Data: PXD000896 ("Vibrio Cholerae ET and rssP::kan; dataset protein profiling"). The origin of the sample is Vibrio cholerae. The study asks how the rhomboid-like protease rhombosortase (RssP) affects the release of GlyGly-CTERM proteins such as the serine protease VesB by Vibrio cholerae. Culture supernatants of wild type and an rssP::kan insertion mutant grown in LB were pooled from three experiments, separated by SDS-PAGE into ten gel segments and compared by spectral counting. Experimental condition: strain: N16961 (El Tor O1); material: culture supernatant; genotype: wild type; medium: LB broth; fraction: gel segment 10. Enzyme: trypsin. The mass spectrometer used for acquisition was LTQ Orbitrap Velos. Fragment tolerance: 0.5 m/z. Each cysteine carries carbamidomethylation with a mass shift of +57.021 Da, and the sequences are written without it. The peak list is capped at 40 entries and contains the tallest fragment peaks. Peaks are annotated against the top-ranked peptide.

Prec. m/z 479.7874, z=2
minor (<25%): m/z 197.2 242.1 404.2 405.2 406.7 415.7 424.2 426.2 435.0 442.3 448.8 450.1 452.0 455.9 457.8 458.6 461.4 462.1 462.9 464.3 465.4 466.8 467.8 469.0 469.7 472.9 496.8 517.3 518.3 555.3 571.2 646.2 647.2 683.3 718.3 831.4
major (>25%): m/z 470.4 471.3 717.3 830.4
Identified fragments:
y4+ 404.2
y5+ +L 517.3
y6+ +E 646.2
y7+ +A 717.3
y8+ +I 830.4
y8++ 415.7
b2+ +KI 242.1
b4+ +AE 442.3
b5+ +L 555.3
b7+ +GA 683.3
b4-H2O+ 424.2
parent-H2O++ 470.4
y4+ M+1 405.2
y5+ M+1 518.3
y6+ M+1 647.2
y7+ M+1 718.3
y8+ M+1 831.4
Plausible peptides: {"KIAELGATR": "almost certain"}
Theoretical neutral mass: 957.5607 Da | Precursor mass error: -0.5 ppm | Matched intensity: 53% | Cleavages seen: 6 of 8 | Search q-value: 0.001 | From protein: Large ribosomal subunit protein uL18 (rplR, Q9KP00) | Organism: Vibrio cholerae